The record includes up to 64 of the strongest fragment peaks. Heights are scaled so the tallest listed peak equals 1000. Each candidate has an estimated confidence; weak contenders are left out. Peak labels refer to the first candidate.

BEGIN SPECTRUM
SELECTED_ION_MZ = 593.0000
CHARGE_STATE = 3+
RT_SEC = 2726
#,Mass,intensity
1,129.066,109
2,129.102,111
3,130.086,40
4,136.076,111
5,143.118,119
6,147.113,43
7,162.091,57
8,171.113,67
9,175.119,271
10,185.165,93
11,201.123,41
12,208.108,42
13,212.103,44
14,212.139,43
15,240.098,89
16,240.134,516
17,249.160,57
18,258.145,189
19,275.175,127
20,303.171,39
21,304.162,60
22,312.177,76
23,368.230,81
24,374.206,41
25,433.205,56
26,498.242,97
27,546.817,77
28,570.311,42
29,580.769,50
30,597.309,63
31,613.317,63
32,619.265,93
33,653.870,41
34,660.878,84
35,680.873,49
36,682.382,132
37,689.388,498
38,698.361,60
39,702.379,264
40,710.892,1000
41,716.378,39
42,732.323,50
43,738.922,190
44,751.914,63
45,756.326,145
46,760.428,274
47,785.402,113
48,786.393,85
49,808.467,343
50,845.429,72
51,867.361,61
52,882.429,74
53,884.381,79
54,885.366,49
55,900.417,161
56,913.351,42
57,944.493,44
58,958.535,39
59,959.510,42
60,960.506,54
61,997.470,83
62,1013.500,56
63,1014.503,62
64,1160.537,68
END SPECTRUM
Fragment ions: 175.119 y1 +R, 808.467 y7, 653.870 y11++, 682.382 y12++ +G, 710.892 y13++ +G, 760.428 y14++ +V, 258.145 b3 +GSL, 368.230 y3-NH3, 702.379 y13-NH3++, 751.914 y14-NH3++, 240.134 b3-H2O, 201.123 internal-SL
Hits:
* GSLVGGGRQ(deam)RPPQTPLR (confidence 85%)
Calculated monoisotopic mass: 1775.9755 Da
Cleavages seen: 6 of 16
From protein: Constitutive coactivator of PPAR-gamma-like protein 1 (FAM120A, Q9NZB2)
Protein positions: 29-45
Organism: Homo sapiens
Observed mass: 1775.978 Da

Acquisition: Source species: Homo sapiens. Conditions of this sample: material: colon mucosa biopsy (sigmoid); clinical group: ulcerative colitis (non-inflamed tissue); method: nanoLC C18, Q Exactive Plus, positive DDA, label-free. Proteins were digested with trypsin. Note that fragmentation was by HCD.